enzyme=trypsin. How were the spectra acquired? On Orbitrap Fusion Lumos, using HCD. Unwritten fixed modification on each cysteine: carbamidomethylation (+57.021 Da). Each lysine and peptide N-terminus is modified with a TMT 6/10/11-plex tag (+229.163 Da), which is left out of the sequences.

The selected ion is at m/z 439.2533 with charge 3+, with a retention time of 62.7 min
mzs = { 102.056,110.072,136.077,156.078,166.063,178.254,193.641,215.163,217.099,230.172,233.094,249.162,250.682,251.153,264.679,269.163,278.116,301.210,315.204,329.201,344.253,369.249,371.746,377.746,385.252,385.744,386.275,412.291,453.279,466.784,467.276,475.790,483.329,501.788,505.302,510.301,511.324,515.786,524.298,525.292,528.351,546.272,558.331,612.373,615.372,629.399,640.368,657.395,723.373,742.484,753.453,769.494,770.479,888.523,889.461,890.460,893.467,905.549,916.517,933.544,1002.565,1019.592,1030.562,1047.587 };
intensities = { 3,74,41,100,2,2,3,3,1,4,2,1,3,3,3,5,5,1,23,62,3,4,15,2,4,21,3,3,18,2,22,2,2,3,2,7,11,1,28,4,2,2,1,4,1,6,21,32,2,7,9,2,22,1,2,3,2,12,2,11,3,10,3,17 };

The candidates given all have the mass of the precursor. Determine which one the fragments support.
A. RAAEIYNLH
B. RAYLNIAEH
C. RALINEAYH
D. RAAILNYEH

The peptide is RAAEIYNLH (A).

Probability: 99%
Interpreted peaks:
mz,ion
102.056,imm. E
110.072,imm. H
136.077,imm. Y
156.078,y1
193.641,b1(2+)
230.172,intact tag
251.153,y2-H2O
264.679,b3(2+)
269.163,y2
278.116,YN internal
329.201,b4(2+)
385.744,b5(2+)
386.275,b1
467.276,b6(2+)
511.324,b3-NH3
515.786,b7-NH3(2+)
524.298,b7(2+)
528.351,b3
546.272,y4
629.399,a4
640.368,b4-NH3
657.395,b4
742.484,a5
753.453,b5-NH3
770.479,b5
905.549,a6
916.517,b6-NH3
933.544,b6
1019.592,a7
1030.562,b7-NH3
1047.587,b7